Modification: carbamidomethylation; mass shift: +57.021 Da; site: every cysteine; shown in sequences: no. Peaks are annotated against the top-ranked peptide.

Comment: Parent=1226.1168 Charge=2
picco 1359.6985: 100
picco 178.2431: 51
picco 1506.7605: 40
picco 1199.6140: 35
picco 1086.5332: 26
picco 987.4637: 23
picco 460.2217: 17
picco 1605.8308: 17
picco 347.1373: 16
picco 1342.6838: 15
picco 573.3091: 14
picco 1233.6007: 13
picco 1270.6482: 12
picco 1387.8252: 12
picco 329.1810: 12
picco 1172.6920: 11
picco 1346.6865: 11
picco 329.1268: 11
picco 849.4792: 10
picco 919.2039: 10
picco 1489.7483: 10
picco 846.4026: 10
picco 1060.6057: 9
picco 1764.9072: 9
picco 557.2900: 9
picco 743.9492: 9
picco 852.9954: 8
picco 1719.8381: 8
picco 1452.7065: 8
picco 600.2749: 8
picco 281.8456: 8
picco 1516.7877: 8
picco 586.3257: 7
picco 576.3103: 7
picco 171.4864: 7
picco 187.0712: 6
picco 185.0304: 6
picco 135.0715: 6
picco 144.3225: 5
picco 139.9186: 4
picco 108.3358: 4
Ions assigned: y(8) 849.48; y(14) 1359.70; y(15) 1506.76; y(16) 1605.83; b(3) 347.14; b(4) 460.22; b(5) 573.31; b(8) 846.40; y(14)-NH3 1342.68; y(15)-NH3 1489.75; b(3)-H2O 329.13; int SQL 329.18; int PLEHV 576.31
Candidate sequences:
* MSQLLDSAVFPGNQGGPLEHVIAA - good, 90%
Elemental formula: C108H171N29O34S
Calculated mass: 2450.2264 Da
Backbone bonds with an ion: 7 of 23
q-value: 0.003
Protein: Serine hydroxymethyltransferase (glyA, A0A2G8I1R4)
Organism: Prevotella intermedia
Peptide ends: one end was not made by the enzyme

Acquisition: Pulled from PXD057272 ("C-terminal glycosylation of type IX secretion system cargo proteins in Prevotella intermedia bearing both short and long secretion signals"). Source species: Prevotella intermedia ATCC 25611 = DSM 20706. Recorded for this sample: strain: ATCC 25611; medium: brain-heart infusion and tryptic soy broth with hemin, vitamin K and cysteine; time: 24 h growth. Proteins were cut into peptides with trypsin. For these measurements the instrument was Orbitrap Fusion Lumos and fragmentation was done by HCD.